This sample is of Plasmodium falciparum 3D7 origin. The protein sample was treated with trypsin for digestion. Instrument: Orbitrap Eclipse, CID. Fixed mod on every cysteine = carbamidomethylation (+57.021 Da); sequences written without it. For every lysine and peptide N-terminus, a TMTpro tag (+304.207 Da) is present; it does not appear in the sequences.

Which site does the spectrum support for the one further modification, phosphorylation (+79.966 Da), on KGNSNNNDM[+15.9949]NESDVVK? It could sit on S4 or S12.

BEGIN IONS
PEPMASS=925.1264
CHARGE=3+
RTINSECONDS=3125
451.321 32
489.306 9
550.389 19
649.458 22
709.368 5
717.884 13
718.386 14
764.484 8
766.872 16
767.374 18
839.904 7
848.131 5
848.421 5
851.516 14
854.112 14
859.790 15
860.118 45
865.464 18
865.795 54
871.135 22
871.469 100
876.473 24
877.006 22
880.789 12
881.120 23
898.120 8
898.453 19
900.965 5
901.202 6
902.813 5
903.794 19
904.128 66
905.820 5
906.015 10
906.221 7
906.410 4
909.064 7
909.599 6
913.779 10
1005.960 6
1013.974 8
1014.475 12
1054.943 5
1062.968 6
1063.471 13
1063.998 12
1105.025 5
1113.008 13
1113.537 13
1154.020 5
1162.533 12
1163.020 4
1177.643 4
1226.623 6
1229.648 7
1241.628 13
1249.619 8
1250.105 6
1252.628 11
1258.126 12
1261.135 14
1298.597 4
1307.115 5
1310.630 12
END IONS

The ions b8++ at 766.872, y5 at 851.516 and y8 at 1241.628 fit S4 and not S12. Assigned site S4: KGNS[+79.9663]NNNDM[+15.9949]NESDVVK.

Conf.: 0.99
Peak identities: y1 at 451.321 | y3 at 649.458 | y2 at 550.389 | parent-CH4SO+++ at 903.794 | b8++ iso1 at 767.374 | b8++ at 766.872 | y5 at 851.516 | b8-H3PO4++ iso1 at 718.386 | y8 at 1241.628 | b13++ iso1 at 1063.471 | b8-H3PO4++ at 717.884 | b13-H3PO4++ iso1 at 1014.475 | b4-H3PO4++ at 489.306 | b13-H3PO4++ at 1013.974 | y4 at 764.484 | b13++ at 1062.968 | b10-H3PO4++ at 848.421 | y8-CH4SO at 1177.643